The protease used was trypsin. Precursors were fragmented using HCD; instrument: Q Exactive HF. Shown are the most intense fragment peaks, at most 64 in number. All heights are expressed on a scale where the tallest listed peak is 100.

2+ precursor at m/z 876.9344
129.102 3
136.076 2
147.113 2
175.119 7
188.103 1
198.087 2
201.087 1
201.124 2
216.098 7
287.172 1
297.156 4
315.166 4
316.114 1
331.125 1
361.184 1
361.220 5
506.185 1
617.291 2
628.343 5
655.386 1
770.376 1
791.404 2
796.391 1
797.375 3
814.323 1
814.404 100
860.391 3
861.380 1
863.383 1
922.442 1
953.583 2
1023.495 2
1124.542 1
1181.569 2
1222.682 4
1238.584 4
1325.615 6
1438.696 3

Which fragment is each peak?
* 216.10 = b2
* 175.12 = y1
* 1325.62 = y13
* 628.34 = y6
* 1238.58 = y12
* 315.17 = b3
* 297.16 = b3-H2O
* 1438.70 = y14
* 1023.50 = y9
* 198.09 = b2-H2O
* 201.12 = internal-TV
* 791.40 = y7
* 136.08 = Y immonium
* 1181.57 = y11
* 188.10 = a2
* 287.17 = a3
* 1124.54 = y10
* 361.18 = y3
* 922.44 = y8

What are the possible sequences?
NTVLSGGTTMYPGIADR (prob. 99%)

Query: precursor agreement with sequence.
The calculated value is m/z 876.9329, and the resulting error is +1.7 ppm.

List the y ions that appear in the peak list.
y1, y3, y6, y7, y8, y9, y10, y11, y12, y13 and y14.